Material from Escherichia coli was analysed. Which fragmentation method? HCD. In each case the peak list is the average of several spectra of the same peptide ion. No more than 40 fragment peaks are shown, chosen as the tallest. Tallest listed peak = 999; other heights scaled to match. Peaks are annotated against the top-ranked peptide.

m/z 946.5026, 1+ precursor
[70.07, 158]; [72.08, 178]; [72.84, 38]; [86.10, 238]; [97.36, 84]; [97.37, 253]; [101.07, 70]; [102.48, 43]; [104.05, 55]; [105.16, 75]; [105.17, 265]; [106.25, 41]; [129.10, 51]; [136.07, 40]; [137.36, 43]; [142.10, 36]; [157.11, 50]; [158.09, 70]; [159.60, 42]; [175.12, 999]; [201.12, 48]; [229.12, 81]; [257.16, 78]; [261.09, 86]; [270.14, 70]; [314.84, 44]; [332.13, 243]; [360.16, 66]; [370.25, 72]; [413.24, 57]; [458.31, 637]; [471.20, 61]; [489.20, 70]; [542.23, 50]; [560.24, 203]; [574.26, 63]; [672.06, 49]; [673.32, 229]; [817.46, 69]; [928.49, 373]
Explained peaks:
| m/z | ion |
|---|---|
| 175.12 | y1 |
| 458.31 | y4 |
| 928.49 | p-H2O |
| 332.13 | MEA internal |
| 86.10 | imm. L/I |
| 673.32 | b6 |
| 560.24 | b5 |
| 72.08 | imm. V |
| 261.09 | ME internal |
| 229.12 | b2 |
| 489.20 | b4 |
| 817.46 | y7 |
| 360.16 | b3 |
| 471.20 | b4-H2O |
| 413.24 | EALV internal |
| 104.05 | imm. M |
| 542.23 | b5-H2O |
| 157.11 | y1-H2O |
| 201.12 | a2 |
Match: EVMEALVR
ID confidence: confident, 99%
Share of listed intensity explained: 69%
Backbone bonds with an ion: 7 of 7
Protein: Aspartate--tRNA ligase (aspS, P21889)
Residues: 246-253
Taxon: Escherichia coli